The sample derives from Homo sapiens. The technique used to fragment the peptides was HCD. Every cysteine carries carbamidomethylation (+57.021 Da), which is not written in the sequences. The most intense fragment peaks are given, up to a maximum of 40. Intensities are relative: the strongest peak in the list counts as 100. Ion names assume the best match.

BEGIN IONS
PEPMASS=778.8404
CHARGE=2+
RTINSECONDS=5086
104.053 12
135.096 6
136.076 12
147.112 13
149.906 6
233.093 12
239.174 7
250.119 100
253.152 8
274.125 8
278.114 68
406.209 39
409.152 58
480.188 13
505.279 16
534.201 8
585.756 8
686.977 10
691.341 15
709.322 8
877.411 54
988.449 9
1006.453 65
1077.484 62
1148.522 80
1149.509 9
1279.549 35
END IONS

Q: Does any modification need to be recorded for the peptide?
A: Negative.

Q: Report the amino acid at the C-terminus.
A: Lysine, symbol K.

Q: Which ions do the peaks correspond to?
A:
104.053	immonium M
136.076	immonium Y
147.112	y1
250.119	a2
278.114	b2
406.209	y3
409.152	b3
480.188	b4
505.279	y4
534.201	b5-NH3
691.341	y6
877.411	y8
988.449	y9-H2O
1006.453	y9
1077.484	y10
1148.522	y11
1279.549	y12

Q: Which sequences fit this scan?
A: NYMAAEGEGEVCVK
Conf.: 99%

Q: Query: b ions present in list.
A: b2, b3 and b4.

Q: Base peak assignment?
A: What appears at m/z 250.119 is a2, namely the first 2 residues (NY), charge 1+, minus CO.